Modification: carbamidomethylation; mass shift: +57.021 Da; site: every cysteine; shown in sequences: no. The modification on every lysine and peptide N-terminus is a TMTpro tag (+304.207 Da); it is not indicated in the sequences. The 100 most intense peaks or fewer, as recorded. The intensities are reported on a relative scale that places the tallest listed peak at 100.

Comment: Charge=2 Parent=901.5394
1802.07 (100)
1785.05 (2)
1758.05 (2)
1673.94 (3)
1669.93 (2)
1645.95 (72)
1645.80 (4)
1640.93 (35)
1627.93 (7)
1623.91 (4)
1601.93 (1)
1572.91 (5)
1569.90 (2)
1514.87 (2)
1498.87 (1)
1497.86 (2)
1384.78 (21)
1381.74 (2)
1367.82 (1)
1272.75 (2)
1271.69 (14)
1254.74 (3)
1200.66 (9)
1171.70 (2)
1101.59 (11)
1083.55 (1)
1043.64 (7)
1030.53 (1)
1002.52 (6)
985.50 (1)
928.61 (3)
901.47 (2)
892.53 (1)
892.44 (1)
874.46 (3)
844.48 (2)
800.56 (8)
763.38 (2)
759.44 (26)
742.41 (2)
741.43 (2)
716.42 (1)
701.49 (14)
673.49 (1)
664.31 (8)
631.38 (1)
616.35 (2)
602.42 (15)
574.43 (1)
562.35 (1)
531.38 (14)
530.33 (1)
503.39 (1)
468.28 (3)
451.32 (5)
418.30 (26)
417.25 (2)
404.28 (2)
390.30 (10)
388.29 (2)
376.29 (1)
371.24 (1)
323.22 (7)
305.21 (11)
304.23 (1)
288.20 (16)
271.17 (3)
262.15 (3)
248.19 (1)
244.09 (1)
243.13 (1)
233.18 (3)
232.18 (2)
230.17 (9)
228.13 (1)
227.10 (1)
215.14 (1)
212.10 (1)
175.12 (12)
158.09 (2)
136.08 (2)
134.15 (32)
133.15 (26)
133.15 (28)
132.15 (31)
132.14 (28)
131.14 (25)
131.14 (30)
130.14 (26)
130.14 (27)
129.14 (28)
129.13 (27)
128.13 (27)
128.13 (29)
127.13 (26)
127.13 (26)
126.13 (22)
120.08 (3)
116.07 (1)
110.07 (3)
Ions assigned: 175.12 y1 +R, 288.20 y2 +I, 417.25 y3 +E, 530.33 y4 +I, 631.38 y5 +T, 759.44 y6 +Q, 874.46 y7 +D, 1002.52 y8 +Q, 1101.59 y9 +V, 1200.66 y10 +V, 1271.69 y11 +A, 1384.78 y12 +L, 418.30 b1 +L, 531.38 b2 +L, 602.42 b3 +A, 701.49 b4 +V, 800.56 b5 +V, 928.61 b6 +Q, 1043.64 b7 +D, 1171.70 b8 +Q, 1272.75 b9 +T, 1514.87 b11 +IE, 158.09 y1-17, 271.17 y2-17, 741.43 y6-18, 742.41 y6-17, 985.50 y8-17, 1254.74 b9-18, 1367.82 b10-18, 1497.86 b11-17, 390.30 a1, 503.39 a2, 574.43 a3, 673.49 a4, 892.53 parent-18^2+, 1802.07 parent, 215.14 internal TI, 228.13 internal VQ, 243.13 internal IE, 244.09 internal QD, 305.21 tag ion, 126.13 reporter ion, 127.13 reporter ion, 127.13 reporter ion, 128.13 reporter ion, 128.13 reporter ion, 129.13 reporter ion, 129.14 reporter ion, 130.14 reporter ion, 130.14 reporter ion, 131.14 reporter ion, 131.14 reporter ion, 132.14 reporter ion, 132.15 reporter ion, 133.15 reporter ion, 133.15 reporter ion, 134.15 reporter ion, 1498.87 b11-17 isotope
ID: LLAVVQDQTIEIR
Est. probability: 99%
Alternative assignments: -
Error: +0.5 ppm; Matched intensity: 79%; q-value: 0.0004; Protein: Neuroblastoma-amplified sequence (LOC103067880, A0A9F2R971); Position in protein: 106-118; Measured neutral mass: 1801.064 Da

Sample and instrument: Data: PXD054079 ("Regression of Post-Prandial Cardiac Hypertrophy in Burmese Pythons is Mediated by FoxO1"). The sample analysed here came from Python bivittatus. Experimental condition: material: heart ventricle tissue; mixed: pooled feeding timepoints (TMT multiplex). Digestion was done with trypsin. The instrument in this experiment was Q Exactive HF-X. Processing: isotope clusters collapsed and converted to charge 1; other peaks left as measured.